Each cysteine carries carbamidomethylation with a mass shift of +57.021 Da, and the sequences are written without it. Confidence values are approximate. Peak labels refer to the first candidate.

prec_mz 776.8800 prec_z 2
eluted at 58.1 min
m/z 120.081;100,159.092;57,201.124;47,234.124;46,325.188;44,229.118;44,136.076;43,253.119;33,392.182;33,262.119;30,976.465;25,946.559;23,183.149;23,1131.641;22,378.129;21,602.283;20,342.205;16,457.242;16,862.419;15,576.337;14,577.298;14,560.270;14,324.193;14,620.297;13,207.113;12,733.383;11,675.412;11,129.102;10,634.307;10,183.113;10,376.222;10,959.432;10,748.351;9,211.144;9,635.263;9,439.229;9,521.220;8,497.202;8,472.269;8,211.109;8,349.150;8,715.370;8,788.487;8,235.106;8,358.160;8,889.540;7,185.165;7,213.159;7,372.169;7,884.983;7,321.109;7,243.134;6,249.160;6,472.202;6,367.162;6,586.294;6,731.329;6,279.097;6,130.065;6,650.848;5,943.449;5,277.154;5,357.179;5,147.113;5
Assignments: 253.119 [y2 +FS], 367.162 [y3 +N], 577.298 [y5 +PI], 229.118 [b2 +EV], 342.205 [b3 +L], 620.297 [b5 +YD], 733.383 [b6 +L], 862.419 [b7 +E], 976.465 [b8 +N], 235.106 [y2-H2O], 349.150 [y3-H2O], 560.270 [y5-NH3], 211.109 [b2-H2O], 324.193 [b3-H2O], 602.283 [b5-H2O], 715.370 [b6-H2O], 959.432 [b8-NH3], 201.124 [a2], 183.149 [internal PI-CO], 185.165 [internal VL-CO], 211.144 [internal PI], 213.159 [internal VL], 234.124 [internal NF-CO], 243.134 [internal LE], 249.160 [internal LY-CO], 262.119 [internal NF], 277.154 [internal LY], 279.097 [internal YD], 325.188 [internal NPI], 357.179 [internal LEN], 358.160 [internal DLE], 376.222 [internal VLY], 392.182 [internal LYD], 439.229 [internal NPIN], 472.202 [internal DLEN], 120.081 [F immonium], 136.076 [Y immonium]
Candidate sequences:
#1 EVLYDLENPINFS (confidence 0.99)
PTMs: none | Explained intensity: 69% | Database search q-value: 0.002 | Protein: Serine hydroxymethyltransferase, cytosolic (SHM2, P37291) | Position in protein: 274-286 | Species: Saccharomyces cerevisiae | Specificity: one end was not made by the enzyme | Order not fixed by the main ion series: E1-V2, Y4-D5, P9-I10, F12-S13

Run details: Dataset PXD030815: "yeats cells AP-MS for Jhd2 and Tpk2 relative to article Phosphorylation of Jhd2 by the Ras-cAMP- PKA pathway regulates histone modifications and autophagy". Sample organism: Saccharomyces cerevisiae. The sample: material: affinity-purified protein complexes from cell lysate; medium: YPD rich medium; time: grown to OD600 1.0; extract: anti-FLAG or IgG bead affinity purification, on-bead trypsin digest. For digestion, trypsin was used. The peptide ions were fragmented by HCD; the mass spectrometer was Q Exactive HF.